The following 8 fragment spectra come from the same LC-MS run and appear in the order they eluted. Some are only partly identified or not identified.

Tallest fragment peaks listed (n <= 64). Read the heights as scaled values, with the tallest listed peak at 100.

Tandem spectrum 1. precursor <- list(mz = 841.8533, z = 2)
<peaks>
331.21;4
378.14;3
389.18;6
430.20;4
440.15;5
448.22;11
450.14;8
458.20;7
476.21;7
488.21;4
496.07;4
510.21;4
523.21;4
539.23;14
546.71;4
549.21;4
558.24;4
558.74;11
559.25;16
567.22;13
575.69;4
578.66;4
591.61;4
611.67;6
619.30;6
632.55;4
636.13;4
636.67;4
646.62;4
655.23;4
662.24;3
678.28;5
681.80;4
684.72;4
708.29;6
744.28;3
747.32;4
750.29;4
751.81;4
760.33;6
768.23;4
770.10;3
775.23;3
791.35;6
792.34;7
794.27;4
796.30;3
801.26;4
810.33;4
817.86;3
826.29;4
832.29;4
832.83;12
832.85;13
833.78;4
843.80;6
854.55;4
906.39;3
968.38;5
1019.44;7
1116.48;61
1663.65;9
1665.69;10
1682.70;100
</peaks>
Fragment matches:
- 1682.70: parent
- 1116.48: y11
- 539.23: a5
- 567.22: b5
- 832.85: parent-H2O++
- 558.74: y11++
- 450.14: b4-H2O
- 1019.44: y10
- 791.35: y8
- 619.30: y6
- 760.33: y15++
- 510.21: y10++
- 549.21: b5-H2O
- 751.81: y15-NH3++
- 331.21: y3
Peptide call: YGSC(cam)VPNNGDC(cam)GAGVR
Posterior probability: 90%
Also possible: none
Formula: C66H103N23O25S2
Precursor mass error: -1.0 ppm
Matched intensity: 51%
Neutral mass: 1681.692 Da
Order not shown by the fragments: G2-V5, G9-D10, C11-A13, G14-R16

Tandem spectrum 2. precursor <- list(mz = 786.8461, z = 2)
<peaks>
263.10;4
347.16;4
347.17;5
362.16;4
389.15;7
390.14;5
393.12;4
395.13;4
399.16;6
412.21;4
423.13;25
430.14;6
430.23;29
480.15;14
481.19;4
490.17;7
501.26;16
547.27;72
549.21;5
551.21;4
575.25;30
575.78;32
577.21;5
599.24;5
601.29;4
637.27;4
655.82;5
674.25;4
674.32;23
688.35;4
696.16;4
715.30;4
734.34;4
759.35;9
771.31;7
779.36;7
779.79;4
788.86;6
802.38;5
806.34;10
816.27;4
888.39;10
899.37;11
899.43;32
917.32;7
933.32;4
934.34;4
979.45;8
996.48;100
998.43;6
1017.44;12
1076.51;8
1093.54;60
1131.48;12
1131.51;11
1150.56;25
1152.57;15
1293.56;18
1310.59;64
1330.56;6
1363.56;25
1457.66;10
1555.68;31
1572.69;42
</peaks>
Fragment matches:
- 996.48: y9
- 547.27: y10++
- 1310.59: y12
- 1093.54: y10
- 1572.69: parent
- 899.43: y8
- 575.78: y11++
- 575.25: y5
- 423.13: b3
- 1150.56: y11
- 674.32: y6
- 1293.56: y12-NH3
- 480.15: b4
- 899.37: b8
- 1457.66: y13
- 979.45: y9-NH3
- 1076.51: y10-NH3
- 771.31: b7
- 998.43: b9
- 347.17: y3
- 802.38: y7
- 577.21: b5
- 549.21: a5
- 674.25: b6
- 395.13: a3
- 263.10: b2
Peptide call: DFC(cam)GPPPQVNNGDR
Posterior probability: 99%
Also possible: none
Formula: C65H97N21O23S
Precursor mass error: -0.7 ppm
Matched intensity: 67%
Neutral mass: 1571.678 Da
Order not shown by the fragments: G12-R14

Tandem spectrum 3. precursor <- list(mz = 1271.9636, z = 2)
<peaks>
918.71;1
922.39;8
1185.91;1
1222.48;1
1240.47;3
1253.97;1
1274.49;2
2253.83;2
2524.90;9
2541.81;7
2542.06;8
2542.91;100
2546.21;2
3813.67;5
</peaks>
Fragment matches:
- 2542.91: parent
- 922.39: y8
- 2253.83: y18
Peptide call: EC(cam)M(ox)EPYMDLC(cam)M(ox)EPC(cam)TQDSSK
Posterior probability: 25%
Also possible: EC(cam)MEPYM(ox)DLC(cam)M(ox)EPC(cam)TQDSSK (confidence 20%); EC(cam)M(ox)EPYM(ox)DLC(cam)MEPC(cam)TQDSSK (confidence 15%); another sequence or form (confidence 40%)
Positional isomers that this scan does not fully resolve.
Neutral mass: 2541.913 Da

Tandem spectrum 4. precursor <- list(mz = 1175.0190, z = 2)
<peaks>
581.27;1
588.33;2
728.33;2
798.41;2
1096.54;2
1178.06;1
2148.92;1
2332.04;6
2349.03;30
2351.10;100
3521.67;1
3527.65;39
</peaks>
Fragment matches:
- 2349.03: parent
- 1096.54: y9
- 728.33: y5
- 2148.92: y18
- 581.27: y4
Peptide call: VTEC(cam)GTVM(ox)TEEPGTIFYENR
Posterior probability: 60%
Also possible: another sequence or form (confidence 40%)
Neutral mass: 2348.023 Da

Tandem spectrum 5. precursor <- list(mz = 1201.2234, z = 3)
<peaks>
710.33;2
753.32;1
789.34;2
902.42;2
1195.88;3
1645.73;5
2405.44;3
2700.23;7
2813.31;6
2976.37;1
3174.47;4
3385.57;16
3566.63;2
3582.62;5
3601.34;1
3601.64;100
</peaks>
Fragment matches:
- 3601.64: parent
- 3385.57: y31
- 2700.23: y25
- 2813.31: y26
- 1645.73: y14
- 3174.47: y29
- 902.42: b8
- 789.34: b7
- 710.33: y12++
- 2976.37: y27
Peptide call: ESPNPTYLPTTQGEGSSPIPEPGFTFNPNTC(cam)HK
Posterior probability: 60%
Also possible: another sequence or form (confidence 40%)
Neutral mass: 3600.648 Da

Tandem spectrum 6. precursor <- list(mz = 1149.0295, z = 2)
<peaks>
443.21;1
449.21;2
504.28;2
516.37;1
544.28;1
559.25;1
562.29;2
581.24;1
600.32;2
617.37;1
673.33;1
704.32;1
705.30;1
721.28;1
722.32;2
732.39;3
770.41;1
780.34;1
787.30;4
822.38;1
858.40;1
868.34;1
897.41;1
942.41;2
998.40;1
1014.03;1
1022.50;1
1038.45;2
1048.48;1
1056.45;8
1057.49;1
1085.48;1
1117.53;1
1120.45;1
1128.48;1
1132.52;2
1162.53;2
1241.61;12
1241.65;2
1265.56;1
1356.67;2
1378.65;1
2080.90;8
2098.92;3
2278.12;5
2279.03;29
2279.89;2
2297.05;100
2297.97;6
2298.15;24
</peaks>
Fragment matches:
- 2297.05: parent
- 1241.61: y11
- 1056.45: b9
- 732.39: y7
- 449.21: b4
- 942.41: b8
- 722.32: b6
- 562.29: b5
- 504.28: y5
- 544.28: b5-H2O
Peptide call: M(ox)SITLC(cam)GYNPPWEDLSAAQK
Posterior probability: 90%
Also possible: none
Formula: C100H153N25O33S2
Precursor mass error: -2.6 ppm
Matched intensity: 52%
Neutral mass: 2296.044 Da
Order not shown by the fragments: M1-T4, G7-Y8, P10-E13, D14-L15, S16-K20

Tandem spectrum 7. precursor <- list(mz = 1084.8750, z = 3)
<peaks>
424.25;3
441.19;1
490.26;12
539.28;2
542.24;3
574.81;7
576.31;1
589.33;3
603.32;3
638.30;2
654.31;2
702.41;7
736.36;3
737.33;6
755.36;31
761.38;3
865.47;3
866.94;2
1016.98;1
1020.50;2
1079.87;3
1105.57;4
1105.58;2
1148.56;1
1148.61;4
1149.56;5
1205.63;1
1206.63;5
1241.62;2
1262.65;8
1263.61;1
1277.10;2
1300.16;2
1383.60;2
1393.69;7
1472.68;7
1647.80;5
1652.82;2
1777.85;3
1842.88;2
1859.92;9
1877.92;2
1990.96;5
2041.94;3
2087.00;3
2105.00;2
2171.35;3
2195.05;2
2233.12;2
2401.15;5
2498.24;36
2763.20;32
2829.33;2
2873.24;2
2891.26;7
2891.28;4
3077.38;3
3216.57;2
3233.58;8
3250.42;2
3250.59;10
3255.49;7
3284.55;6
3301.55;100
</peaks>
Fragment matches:
- 2498.24: y23
- 755.36: b7
- 490.26: y5
- 1859.92: b17
- 1262.65: y12
- 1393.69: y13
- 1472.68: b14-H2O
- 702.41: y7
- 574.81: y10++
- 1990.96: b18
- 1148.61: y10
- 761.38: y14++
- 542.24: internal-PIDDT
- 589.33: y6
- 2087.00: b20-H2O
- 424.25: b4
- 865.47: y8
- 603.32: y11++
- 654.31: b6
- 1877.92: y17
- 2233.12: y20
- 1842.88: b17-NH3
- 2105.00: b20
- 2829.33: y26
- 1300.16: y24++
- 539.28: b5
- 1020.50: b10
- 1148.56: b11
- 1205.63: y11
Peptide call: VNPIDDTPPAQNIDIQQMGGPWYLVNAASK
Posterior probability: 99%
Also possible: none
Formula: C144H222N38O46S
Precursor mass error: +3.4 ppm
Matched intensity: 41%
Neutral mass: 3251.603 Da
Order not shown by the fragments: V1-I4, P8-A10, N12-I13, D14-Q16, P21-W22, N26-K30

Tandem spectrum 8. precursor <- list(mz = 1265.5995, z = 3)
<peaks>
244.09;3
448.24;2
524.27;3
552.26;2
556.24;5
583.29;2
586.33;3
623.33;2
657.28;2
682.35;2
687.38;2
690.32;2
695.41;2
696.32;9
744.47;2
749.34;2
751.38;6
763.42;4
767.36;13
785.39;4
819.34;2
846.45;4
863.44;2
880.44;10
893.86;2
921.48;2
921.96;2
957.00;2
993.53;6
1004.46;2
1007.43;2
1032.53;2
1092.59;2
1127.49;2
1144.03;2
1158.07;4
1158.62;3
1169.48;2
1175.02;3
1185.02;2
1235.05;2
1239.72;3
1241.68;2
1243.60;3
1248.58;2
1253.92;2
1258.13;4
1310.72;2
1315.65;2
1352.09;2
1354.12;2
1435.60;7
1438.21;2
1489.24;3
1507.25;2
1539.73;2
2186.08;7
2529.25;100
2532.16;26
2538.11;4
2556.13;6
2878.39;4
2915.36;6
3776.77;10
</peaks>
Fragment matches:
- 767.36: y7
- 880.44: y8
- 696.32: y6
- 993.53: y9
- 2915.36: b28
- 2556.13: b25
- 2538.11: b25-H2O
- 1092.59: y10
- 1310.72: y12
- 1438.21: y28++
- 819.34: b7
- 448.24: y4
- 749.34: y7-H2O
Peptide call: EDNPVYTTTM(ox)TGGVQGAESQSTLTAFVLIAM(ox)TEATK
Posterior probability: 90%
Also possible: none
Formula: C161H260N40O61S2
Precursor mass error: -3.9 ppm
Matched intensity: 20%
Neutral mass: 3793.777 Da
Order not shown by the fragments: E1-T7, T9-T24, M31-T32, E33-K36

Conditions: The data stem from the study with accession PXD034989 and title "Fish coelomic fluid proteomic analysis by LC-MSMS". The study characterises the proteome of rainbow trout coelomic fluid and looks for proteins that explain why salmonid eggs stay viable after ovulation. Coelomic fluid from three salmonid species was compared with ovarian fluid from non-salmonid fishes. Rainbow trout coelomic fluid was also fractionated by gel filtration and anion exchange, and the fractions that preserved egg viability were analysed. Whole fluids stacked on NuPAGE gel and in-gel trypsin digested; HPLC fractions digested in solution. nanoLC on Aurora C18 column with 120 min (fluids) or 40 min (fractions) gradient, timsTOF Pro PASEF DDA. enzyme=trypsin. Acquisition was done on timsTOF Pro.